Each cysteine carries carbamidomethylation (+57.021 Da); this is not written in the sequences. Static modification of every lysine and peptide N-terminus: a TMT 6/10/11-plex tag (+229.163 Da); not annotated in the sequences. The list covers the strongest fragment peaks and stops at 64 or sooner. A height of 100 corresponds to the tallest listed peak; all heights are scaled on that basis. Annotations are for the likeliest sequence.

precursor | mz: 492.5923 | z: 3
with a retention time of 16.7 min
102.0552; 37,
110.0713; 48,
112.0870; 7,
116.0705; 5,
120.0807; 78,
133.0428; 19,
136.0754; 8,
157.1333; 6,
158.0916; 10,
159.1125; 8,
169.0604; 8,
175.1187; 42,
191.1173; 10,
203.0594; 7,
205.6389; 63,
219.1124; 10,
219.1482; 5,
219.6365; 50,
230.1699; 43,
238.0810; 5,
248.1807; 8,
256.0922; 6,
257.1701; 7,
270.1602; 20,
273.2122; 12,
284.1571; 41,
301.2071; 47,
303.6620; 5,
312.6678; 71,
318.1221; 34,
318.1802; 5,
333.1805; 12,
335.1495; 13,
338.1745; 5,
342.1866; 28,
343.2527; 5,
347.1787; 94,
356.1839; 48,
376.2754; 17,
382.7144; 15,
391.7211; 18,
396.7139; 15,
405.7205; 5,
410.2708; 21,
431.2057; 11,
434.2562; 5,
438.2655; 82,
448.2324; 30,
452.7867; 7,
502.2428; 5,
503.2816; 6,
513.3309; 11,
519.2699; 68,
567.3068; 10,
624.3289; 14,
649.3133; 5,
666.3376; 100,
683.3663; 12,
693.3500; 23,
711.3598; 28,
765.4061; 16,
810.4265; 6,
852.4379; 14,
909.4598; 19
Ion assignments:
175.1187: y1 +R
335.1495: y2 +C
448.2324: y3 +L
519.2699: y4 +A
666.3376: y5 +F
765.4061: y6 +V
852.4379: y7 +S
909.4598: y8 +G
301.2071: b1 +A
438.2655: b2 +H
219.6365: b2++
567.3068: b3 +E
284.1571: b3++
624.3289: b4 +G
312.6678: b4++
711.3598: b5 +S
356.1839: b5++
810.4265: b6 +V
405.7205: b6++
158.0916: y1-NH3
318.1221: y2-NH3
431.2057: y3-NH3
502.2428: y4-NH3
649.3133: y5-NH3
303.6620: b4-H2O++
693.3500: b5-H2O
347.1787: b5-H2O++
396.7139: b6-H2O++
273.2122: a1
410.2708: a2
683.3663: a5
191.1173: FA-CO internal
219.1124: FA internal
318.1802: VFA internal
102.0552: immonium E
110.0713: immonium H
112.0870: immonium R-NH3
120.0807: immonium F
133.0428: immonium C(cam)
230.1699: intact tag
Proposed peptides:
1. AHEGSVFALCR | very strong
PTMs: only the fixed ones
Molecular formula: C61[13C]4H103N18[15N]O18S
Monoisotopic mass: 1474.7554 Da
Intensity explained: 81%
Cleavages seen: 10 of 10
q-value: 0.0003
Organism: Gallus gallus

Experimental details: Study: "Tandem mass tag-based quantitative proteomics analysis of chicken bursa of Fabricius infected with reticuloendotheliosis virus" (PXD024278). The sample was taken from Gallus gallus. Recorded for this sample: strain: specific-pathogen-free chicken; material: bursa of Fabricius; fraction: 5. Proteins were proteolysed with trypsin. The instrument in this experiment was Q Exactive Plus; ions were fragmented by HCD.